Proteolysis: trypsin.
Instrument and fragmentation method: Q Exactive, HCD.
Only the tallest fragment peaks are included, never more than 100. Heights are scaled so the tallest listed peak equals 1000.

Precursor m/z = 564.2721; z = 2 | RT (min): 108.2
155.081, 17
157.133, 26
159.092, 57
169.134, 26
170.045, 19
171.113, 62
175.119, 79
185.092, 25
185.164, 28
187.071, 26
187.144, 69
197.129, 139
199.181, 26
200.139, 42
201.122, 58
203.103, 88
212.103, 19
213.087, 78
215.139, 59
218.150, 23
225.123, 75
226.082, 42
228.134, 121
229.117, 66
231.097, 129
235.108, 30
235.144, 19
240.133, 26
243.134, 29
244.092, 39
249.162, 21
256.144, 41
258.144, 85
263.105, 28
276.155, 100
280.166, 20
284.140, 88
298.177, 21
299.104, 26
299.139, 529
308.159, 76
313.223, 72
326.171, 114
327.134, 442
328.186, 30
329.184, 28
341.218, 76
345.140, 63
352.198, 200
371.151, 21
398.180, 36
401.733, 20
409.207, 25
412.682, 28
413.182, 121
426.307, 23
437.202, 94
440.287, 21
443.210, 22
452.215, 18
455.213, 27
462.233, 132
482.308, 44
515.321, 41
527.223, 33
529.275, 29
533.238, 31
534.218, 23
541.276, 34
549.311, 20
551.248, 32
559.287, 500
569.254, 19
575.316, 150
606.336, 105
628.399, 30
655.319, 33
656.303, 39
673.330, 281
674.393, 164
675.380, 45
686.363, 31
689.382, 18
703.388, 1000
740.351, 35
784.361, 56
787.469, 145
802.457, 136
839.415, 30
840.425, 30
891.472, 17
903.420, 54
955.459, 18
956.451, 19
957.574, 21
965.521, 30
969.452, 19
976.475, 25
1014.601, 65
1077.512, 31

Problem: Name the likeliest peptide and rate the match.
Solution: (-17.03)-QLTENPWEK
Confidence: 99%
Also possible: -

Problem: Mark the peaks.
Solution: 559.29 [y4] | 673.33 [y5] | 197.13 [a2] | 462.23 [y3] | 413.18 [int(PWE)] | 326.17 [b3] | 276.16 [y2] | 437.20 [b4-H2O] | 258.14 [y2-H2O] | 308.16 [b3-H2O] | 225.12 [b2] | 345.14 [int(TEN)] | 159.09 [W immonium] | 784.36 [y6-H2O] | 903.42 [y7] | 656.30 [y5-NH3] | 398.18 [int(NPW)] | 541.28 [y4-H2O] | 655.32 [y5-H2O] | 527.22 [int(ENPW)] | 551.25 [b5-H2O] | 455.21 [b4] | 443.21 [y7-H2O++] | 298.18 [a3] | 569.25 [b5] | 452.22 [y7++]
Probably mixed in: YYVPGGFGIR (2+, m/z 564.80): 175.12 [y1] | 327.13 [b2] | 549.31 [y5] | 606.34 [y6] | 703.39 [y7] | 802.46 [y8] | 965.52 [y9]